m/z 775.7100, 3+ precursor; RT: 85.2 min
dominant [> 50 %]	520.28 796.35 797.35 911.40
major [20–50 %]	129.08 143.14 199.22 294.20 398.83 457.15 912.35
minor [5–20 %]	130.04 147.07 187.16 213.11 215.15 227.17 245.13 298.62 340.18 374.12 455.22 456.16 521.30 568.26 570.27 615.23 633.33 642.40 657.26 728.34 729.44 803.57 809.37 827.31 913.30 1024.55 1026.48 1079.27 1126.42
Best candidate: LLTEEAAVDEETLDPNQYFK
ID confidence: 99%
Mods: none
Formula: C103H157N23O38
Calculated mass: 2324.1060 Da
Precursor mass error: +0.9 ppm
Explained intensity: 61%
Backbone bonds with an ion: 9 of 19
Organism: Xenopus laevis
Peak assignments: 129.08 y1-18; 147.07 y1; 199.22 a2; 227.17 b2; 294.20 y2; 398.83 y6^2; 456.16 y7^2; 457.15 y3 or b4; 568.26 b5-18 or y4-17; 642.40 b12-18^2; 657.26 b6; 728.34 b7; 796.35 y6; 797.35 y6+i; 809.37 b8-18; 827.31 b8; 911.40 y7; 912.35 y7+i; 1024.55 y8

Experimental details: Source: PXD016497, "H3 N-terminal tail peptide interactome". Species: Xenopus laevis. Sample conditions: material: egg extract; extract: biotinylated H3.3 N-terminal tail peptide pull-down, streptavidin beads. Cleavage enzyme: trypsin. These are HCD spectra acquired on Orbitrap Fusion. Fragment tolerance: 0.5 m/z.